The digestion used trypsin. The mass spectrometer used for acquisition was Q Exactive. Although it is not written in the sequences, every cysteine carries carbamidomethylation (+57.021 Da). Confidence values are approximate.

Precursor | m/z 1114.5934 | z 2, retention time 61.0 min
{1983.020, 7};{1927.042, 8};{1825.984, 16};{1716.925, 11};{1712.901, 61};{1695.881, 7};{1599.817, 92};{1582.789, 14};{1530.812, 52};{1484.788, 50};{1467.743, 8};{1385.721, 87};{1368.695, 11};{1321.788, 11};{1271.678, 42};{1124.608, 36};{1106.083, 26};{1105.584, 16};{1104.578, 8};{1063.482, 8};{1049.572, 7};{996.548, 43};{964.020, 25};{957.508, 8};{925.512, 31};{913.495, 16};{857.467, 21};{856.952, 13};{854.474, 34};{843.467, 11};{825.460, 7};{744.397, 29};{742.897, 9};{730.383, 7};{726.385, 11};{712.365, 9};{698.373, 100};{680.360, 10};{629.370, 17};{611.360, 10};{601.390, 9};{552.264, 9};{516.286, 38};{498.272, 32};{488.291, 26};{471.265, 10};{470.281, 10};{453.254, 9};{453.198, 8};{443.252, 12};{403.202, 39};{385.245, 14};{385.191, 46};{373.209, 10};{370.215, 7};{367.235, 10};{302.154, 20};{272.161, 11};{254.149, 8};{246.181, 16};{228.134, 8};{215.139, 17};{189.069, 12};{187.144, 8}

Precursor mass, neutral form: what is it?
(m/z − 1.00728) × 2 = 2227.172 Da.

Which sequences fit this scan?
MGITLLDVNFQAARPPEEVK (99%)

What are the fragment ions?
| m/z | ion |
|---|---|
| 246.181 | y2 |
| 698.373 | y6 |
| 854.474 | y7 |
| 925.512 | y8 |
| 996.548 | y9 |
| 1124.608 | y10 |
| 1271.678 | y11 |
| 1385.721 | y12 |
| 1484.788 | y13 |
| 742.897 | y13²⁺ |
| 1599.817 | y14 |
| 1712.901 | y15 |
| 856.952 | y15²⁺ |
| 1825.984 | y16 |
| 913.495 | y16²⁺ |
| 1927.042 | y17 |
| 964.020 | y17²⁺ |
| 189.069 | b2 |
| 302.154 | b3 |
| 403.202 | b4 |
| 516.286 | b5 |
| 629.370 | b6 |
| 744.397 | b7 |
| 843.467 | b8 |
| 957.508 | b9 |
| 1104.578 | b10 |
| 1530.812 | b14 |
| 1983.020 | b18 |
| 680.360 | y6-H2O |
| 1368.695 | y12-NH3 |
| 1582.789 | y14-NH3 |
| 1695.881 | y15-NH3 |
| 385.191 | b4-H2O |
| 498.272 | b5-H2O |
| 611.360 | b6-H2O |
| 726.385 | b7-H2O |
| 825.460 | b8-H2O |
| 488.291 | a5 |
| 1105.584 | parent-H2O²⁺ |
| 1106.083 | parent-NH3²⁺ |
| 187.144 | internal IT-CO |
| 215.139 | internal IT |
| 254.149 | internal GIT-H2O |
| 272.161 | internal GIT |
| 385.245 | internal GITL |
| 443.252 | internal TLLD |
| 453.198 | internal PPEE |
| 552.264 | internal PPEEV |
| 857.467 | y15²⁺ M+1 |

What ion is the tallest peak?
The ion at m/z 698.373 is y6, corresponding to the last 6 residues (PPEEVK), charge 1+.

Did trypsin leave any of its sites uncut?
No missed sites.